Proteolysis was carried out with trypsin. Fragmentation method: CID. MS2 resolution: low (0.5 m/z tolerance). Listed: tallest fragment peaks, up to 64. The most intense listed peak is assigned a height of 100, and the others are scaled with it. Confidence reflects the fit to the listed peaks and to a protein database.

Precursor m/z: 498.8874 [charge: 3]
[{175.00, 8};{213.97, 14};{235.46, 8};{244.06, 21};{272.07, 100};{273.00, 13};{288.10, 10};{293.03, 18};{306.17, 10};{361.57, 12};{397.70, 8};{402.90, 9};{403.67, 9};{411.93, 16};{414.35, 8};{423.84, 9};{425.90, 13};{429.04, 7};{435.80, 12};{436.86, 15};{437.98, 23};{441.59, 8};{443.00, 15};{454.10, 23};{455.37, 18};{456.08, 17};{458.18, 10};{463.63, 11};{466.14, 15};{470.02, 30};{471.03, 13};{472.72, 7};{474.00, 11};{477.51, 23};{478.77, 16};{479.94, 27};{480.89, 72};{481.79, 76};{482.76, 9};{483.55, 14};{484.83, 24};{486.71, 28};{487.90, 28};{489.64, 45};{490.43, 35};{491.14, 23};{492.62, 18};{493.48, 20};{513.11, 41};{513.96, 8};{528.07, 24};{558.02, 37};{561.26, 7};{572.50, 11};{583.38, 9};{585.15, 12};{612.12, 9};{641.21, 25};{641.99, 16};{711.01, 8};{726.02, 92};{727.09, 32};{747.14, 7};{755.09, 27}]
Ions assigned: 175.00 = y1 | 213.97 = b2 | 272.07 = y2 | 466.14 = b4 | 470.02 = y4 | 513.11 = b9++ | 585.15 = y5 | 641.21 = y11++
Top hit: NVDHEEGEDPTPR (confidence 0.99)
Modified residues: none | Chemical formula: C60H91N19O26 | Calculated mass: 1493.6383 Da | Precursor mass error: +1.4 ppm | Matched intensity: 18% | Bond coverage: 6 of 12 | Residues the ladder does not order: N1-V2, D3-H4, E5-E8, P10-T11